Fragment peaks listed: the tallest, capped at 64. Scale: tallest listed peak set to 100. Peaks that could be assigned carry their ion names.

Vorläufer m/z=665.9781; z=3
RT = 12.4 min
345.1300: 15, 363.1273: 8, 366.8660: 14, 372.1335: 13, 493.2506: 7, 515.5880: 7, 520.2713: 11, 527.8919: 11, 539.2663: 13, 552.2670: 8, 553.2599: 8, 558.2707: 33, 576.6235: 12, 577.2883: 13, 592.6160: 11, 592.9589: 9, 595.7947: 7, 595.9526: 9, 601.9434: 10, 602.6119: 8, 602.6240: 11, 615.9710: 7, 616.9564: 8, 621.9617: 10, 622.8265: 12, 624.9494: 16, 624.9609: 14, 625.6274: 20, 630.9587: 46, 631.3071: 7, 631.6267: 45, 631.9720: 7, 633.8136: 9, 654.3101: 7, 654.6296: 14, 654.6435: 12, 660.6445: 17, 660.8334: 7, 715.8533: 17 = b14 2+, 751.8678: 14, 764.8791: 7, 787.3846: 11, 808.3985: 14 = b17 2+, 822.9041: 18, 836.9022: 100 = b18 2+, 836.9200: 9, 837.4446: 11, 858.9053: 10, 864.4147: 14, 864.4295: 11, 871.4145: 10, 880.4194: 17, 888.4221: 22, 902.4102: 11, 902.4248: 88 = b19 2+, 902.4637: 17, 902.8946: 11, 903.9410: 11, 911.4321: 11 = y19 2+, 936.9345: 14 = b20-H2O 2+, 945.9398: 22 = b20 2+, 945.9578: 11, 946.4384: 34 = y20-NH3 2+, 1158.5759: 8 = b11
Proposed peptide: SSGGHFGLKMRGSQAGGGMSS [good]
Mods: none
Molecular formula: C80H130N28O28S2
Explained intensity: 30%
Bonds covered: 7 of 20
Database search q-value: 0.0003
Protein match: Seminal vesicle secretory protein 5 (Svs5, P30933)
Protein positions: 91-111
Residues the ladder does not order: G3-R11, G12-Q14, A15-G17

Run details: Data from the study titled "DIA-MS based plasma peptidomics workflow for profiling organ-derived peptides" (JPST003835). Sample: Mus musculus. The sample: material: muscle; extract: endogenous peptide extract. No digest: the peptides were measured without adding a protease. Acquisition was done on timsTOF HT.